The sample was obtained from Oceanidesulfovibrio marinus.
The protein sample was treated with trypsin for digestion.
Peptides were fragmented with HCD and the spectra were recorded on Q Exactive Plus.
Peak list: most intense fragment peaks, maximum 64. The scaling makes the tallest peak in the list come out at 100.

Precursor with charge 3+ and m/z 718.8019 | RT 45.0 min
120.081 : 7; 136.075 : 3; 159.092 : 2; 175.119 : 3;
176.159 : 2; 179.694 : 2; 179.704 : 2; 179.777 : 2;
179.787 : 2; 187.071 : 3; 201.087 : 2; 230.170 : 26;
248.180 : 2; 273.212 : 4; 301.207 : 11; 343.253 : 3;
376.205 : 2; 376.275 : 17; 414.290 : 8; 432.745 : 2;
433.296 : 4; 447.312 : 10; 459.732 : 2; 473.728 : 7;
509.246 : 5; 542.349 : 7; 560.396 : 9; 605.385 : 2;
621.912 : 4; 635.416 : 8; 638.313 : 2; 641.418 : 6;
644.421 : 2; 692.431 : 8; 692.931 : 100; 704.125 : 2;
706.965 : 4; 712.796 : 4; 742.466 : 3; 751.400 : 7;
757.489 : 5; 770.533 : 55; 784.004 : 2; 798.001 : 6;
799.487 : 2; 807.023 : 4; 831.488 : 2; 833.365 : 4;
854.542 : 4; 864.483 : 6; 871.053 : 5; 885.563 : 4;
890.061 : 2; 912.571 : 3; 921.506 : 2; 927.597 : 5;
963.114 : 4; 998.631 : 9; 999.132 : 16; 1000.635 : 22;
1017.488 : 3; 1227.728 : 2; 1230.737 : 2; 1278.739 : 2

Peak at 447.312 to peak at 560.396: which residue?
Peak-to-peak difference 113.084; matches leucine or isoleucine (L/I), residue mass 113.084.

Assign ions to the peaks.
y1 = 376.275, y2 = 447.312, y3 = 560.396, y5 = 770.533, y6 = 885.563, y7^2+ = 621.912, y9^2+ = 706.965, y10^2+ = 757.489, y11^2+ = 807.023, y12^2+ = 871.053, y13^2+ = 927.597, b1 = 301.207, b2 = 414.290, b3 = 542.349, b4 = 641.418, b5 = 742.466, b6 = 799.487, b7 = 912.571, b8^2+ = 635.416, b9^2+ = 692.931, b11^2+ = 798.001, b12^2+ = 854.542, b13^2+ = 890.061, a1 = 273.212, p-H2O^3+ = 712.796, tag ion = 230.170

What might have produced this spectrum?
  [TMT6plex]-ALQVTGIK[TMT6plex]DPILAK[TMT6plex], 99%

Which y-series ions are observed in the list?
y1, y2, y3, y5, y6, y7, y9, y10, y11, y12 and y13.

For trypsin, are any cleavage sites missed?
Yes; the enzyme missed 1, after K8.

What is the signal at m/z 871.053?
Identity of m/z 871.053: y12^2+ - the last 12 residues (QVTGIKDPILAK), charge 2+.